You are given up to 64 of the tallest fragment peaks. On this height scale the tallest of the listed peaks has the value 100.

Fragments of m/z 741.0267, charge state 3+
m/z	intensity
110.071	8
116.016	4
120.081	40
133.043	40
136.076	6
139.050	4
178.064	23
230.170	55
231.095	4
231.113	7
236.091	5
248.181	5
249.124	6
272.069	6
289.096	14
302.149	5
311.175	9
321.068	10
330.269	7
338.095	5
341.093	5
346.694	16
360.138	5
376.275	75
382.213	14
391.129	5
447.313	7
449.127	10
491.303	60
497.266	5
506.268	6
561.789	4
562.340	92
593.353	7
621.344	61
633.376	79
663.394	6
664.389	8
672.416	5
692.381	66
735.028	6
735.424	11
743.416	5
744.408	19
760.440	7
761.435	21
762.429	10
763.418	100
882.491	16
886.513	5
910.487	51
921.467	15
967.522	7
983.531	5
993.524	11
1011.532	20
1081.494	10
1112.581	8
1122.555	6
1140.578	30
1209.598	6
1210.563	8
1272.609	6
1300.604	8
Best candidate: (+229.16)-YK(+100.02)AAFTEC(+57.02)C(+57.02)QAADK(+229.16), probability 0.90
Elemental formula: C90[13C]8H151N21[15N]2O31S2; Theoretical neutral mass: 2220.0597 Da; Explained intensity: 86%; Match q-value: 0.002; From protein: Albumin (ALB, P02768); Stretches of unproven order: Y1-K2
Annotation: 763.418 b4; 562.340 y3; 633.376 y4; 376.275 y1; 692.381 b3; 621.344 b2; 491.303 y2; 230.170 tag ion; 910.487 b5; 133.043 immonium C(cam); 120.081 immonium F; 1140.578 b7; 761.435 y5; 1011.532 b6; 744.408 y5-NH3; 882.491 a5; 346.694 b3²⁺; 921.467 y6; 289.096 int(C(+57.02)Q); 382.213 b4²⁺; 735.424 a4; 993.524 b6-H2O; 1081.494 y7; 321.068 int(C(+57.02)C(+57.02)); 449.127 int(C(+57.02)C(+57.02)Q); 311.175 b2²⁺; 1300.604 b8; 664.389 a3; 1112.581 a7; 593.353 a2; 231.113 int(FT-H2O); 136.076 immonium Y; 506.268 b6²⁺; 249.124 int(FT); 1272.609 a8; 735.028 p-H2O³⁺; 497.266 b6-H2O²⁺; 391.129 int(TEC(+57.02)); 561.789 b7-H2O²⁺

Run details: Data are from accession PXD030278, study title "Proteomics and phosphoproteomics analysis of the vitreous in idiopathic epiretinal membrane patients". The sample is from Homo sapiens. Recorded for this sample: material: vitreous humor. Cleavage enzyme: trypsin. Instrument = Orbitrap Exploris 480; fragmentation = HCD.